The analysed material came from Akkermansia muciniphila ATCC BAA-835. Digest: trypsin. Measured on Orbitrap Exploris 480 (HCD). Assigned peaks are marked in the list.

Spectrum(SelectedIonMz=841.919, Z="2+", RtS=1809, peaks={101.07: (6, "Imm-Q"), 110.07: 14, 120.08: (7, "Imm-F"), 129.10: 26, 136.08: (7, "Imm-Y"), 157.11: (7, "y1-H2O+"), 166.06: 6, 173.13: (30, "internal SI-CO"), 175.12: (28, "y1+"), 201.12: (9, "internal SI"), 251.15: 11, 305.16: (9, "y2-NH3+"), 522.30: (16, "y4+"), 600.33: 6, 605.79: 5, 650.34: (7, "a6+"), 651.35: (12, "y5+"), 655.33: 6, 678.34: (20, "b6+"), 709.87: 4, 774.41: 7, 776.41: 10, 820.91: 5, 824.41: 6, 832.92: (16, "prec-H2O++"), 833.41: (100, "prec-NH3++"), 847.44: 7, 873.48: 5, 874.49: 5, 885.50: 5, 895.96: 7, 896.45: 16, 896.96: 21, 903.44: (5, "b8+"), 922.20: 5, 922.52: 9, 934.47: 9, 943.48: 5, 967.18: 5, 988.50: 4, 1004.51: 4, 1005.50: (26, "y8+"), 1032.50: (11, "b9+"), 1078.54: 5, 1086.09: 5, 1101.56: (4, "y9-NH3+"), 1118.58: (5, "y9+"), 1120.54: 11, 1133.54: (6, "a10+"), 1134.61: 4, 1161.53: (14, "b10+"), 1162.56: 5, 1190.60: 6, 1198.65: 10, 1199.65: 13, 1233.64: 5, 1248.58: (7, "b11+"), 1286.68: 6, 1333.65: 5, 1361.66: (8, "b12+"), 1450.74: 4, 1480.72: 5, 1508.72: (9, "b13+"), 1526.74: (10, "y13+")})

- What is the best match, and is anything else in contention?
  RGMGYLPQEESIFR
P(correct): 0.99

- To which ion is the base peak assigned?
  The signal at m/z 833.41 corresponds to prec-NH3++, namely the whole peptide after loss of ammonia.